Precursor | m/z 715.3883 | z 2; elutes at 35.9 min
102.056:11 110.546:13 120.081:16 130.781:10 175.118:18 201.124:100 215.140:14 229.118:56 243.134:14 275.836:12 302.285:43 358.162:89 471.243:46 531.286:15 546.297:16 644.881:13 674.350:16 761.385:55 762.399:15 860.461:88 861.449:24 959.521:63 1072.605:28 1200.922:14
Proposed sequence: DIELVVSQANVSR
Probability correct: 99%
Also possible: none found
Calculated monoisotopic mass: 1428.7573 Da | Error: +3.3 ppm | Share of listed intensity explained: 78% | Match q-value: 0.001 | Neutral mass: 1428.762 Da | Residues whose order the peaks leave open: D1-I2, A9-S12
Fragment ions: 175.118 -> y1, 546.297 -> y5, 674.350 -> y6, 761.385 -> y7, 860.461 -> y8, 959.521 -> y9, 1072.605 -> y10, 229.118 -> b2, 358.162 -> b3, 471.243 -> b4, 201.124 -> a2, 215.140 -> int IE-28, 243.134 -> int IE, 102.056 -> Imm-E

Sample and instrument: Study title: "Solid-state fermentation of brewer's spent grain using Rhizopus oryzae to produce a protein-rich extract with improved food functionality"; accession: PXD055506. Species in the dataset: Hordeum vulgare and Rhizopus arrhizus. Recorded for this sample: treatment: solid-state fermentation with Rhizopus oryzae; material: brewer's spent grain. enzyme=trypsin. Instrument: Q Exactive HF (fragmentation by HCD).